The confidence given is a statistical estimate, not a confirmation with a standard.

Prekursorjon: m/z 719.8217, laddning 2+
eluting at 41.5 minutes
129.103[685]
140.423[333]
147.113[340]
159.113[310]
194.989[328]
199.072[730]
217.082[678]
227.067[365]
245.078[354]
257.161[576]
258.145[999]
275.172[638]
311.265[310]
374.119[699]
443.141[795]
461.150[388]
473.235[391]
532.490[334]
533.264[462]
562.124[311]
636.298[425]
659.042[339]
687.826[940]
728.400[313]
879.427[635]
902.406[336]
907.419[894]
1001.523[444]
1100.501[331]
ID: (fo)-ESESVDKVM(ox)DQK (moderate, 80%); ES(fo)ESVDKVM(ox)DQK (very low, 10%)
The peaks do not settle the modification site.
Organism: Homo sapiens
Assigned peaks under the best match: 258.145: y2-NH3; 687.826: precursor-CH4SO++; 443.141: b4-H2O; 374.119: b3; 129.103: y1-H2O; 217.082: a2; 275.172: y2; 879.427: y7; 257.161: y2-H2O; 533.264: y9++; 1001.523: y9-CH4SO; 636.298: y5; 473.235: y4-CH4SO; 461.150: b4; 227.067: b2-H2O; 245.078: b2; 147.113: y1; 902.406: b8

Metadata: Material from Homo sapiens was analysed. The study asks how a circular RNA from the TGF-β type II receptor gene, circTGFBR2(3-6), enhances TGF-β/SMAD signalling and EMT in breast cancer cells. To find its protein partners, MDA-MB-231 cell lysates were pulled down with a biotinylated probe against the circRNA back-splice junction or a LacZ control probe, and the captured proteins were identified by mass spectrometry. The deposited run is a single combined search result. Conditions of this sample: strain: MDA-MB-231; material: cell lysate; extract: RNA pull-down with biotinylated antisense probe, on-bead tryptic digest. Protein digestion was performed with trypsin. Acquired on Orbitrap Exploris 480 with HCD.